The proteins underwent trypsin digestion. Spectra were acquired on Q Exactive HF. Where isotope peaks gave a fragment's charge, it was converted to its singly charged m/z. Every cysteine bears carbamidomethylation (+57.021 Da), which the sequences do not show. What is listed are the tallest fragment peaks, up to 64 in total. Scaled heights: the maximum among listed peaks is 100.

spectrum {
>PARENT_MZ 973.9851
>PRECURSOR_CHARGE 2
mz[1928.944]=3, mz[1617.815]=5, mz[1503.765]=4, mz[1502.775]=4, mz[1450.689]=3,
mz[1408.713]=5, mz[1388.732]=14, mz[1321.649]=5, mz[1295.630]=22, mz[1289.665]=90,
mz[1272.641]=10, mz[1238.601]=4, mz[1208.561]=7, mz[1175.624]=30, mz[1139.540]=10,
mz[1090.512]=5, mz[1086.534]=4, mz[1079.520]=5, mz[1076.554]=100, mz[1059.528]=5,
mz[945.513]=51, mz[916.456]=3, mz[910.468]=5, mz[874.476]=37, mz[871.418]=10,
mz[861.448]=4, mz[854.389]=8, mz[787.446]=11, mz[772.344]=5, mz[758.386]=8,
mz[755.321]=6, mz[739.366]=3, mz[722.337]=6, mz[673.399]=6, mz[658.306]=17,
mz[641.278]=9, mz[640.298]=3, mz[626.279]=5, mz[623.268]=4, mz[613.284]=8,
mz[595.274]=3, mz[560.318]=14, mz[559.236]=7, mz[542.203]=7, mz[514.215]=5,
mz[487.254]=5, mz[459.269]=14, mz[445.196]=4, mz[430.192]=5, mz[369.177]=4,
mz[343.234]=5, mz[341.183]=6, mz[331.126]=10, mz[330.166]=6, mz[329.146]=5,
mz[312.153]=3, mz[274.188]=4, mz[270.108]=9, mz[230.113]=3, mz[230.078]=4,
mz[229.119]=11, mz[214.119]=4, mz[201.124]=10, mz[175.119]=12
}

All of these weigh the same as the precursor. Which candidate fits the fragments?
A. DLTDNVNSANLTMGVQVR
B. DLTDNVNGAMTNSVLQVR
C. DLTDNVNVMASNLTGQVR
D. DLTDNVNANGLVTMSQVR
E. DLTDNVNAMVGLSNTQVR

It's C: DLTDNVNVMASNLTGQVR. Match counts for b and y ions: 14 for A, 14 for B, 21 for C, 14 for D and 15 for E.

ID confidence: high, 99%
Fragment annotation:
  1076.554 y10
  1289.665 y12
  945.513 y9
  874.476 y8
  1175.624 y11
  658.306 b6
  560.318 y5
  1388.732 y13
  459.269 y4
  175.119 y1
  229.119 b2
  787.446 y7
  201.124 a2
  331.126 internal TDN
  871.418 b8
  1272.641 y12-NH3
  641.278 b6-NH3
  854.389 b8-NH3
  559.236 b5
  330.166 b3
  755.321 b7-NH3
  673.399 y6
  1617.815 y15
  1059.528 y10-NH3
  329.146 internal DNV
  772.344 b7
  430.192 internal TDNV
  214.119 internal NV
  274.188 y2
  1502.775 y14
  445.196 b4
  230.078 internal DN
  312.153 b3-H2O
  640.298 b6-H2O